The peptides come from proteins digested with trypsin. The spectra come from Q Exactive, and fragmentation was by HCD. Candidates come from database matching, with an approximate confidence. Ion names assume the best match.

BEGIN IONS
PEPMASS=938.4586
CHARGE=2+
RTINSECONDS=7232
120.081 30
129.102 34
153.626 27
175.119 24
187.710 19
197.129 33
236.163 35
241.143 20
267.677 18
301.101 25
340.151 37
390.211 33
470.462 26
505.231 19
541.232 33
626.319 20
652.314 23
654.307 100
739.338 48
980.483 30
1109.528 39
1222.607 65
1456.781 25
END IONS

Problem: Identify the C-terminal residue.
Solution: R (arginine).

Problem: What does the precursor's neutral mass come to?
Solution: Applying (m/z − 1.00728) × 2 yields 1874.903 Da.

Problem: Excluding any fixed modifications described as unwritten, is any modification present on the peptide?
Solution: Yes, the peptide is modified: cyclisation to pyroglutamate on the N-terminus.

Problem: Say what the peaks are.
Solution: 654.307 is b6, 1222.607 is y10, 739.338 is y6, 1109.528 is y9, 340.151 is b3, 390.211 is y3, 541.232 is b5, 197.129 is a2, 120.081 is imm F, 980.483 is y8, 175.119 is y1, 652.314 is y5, 626.319 is a6, 505.231 is y4

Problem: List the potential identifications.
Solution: [Gln->pyro-Glu]-QIDSNILEQLSFDSQR [99%]

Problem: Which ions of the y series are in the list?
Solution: y1, y3, y4, y5, y6, y8, y9 and y10.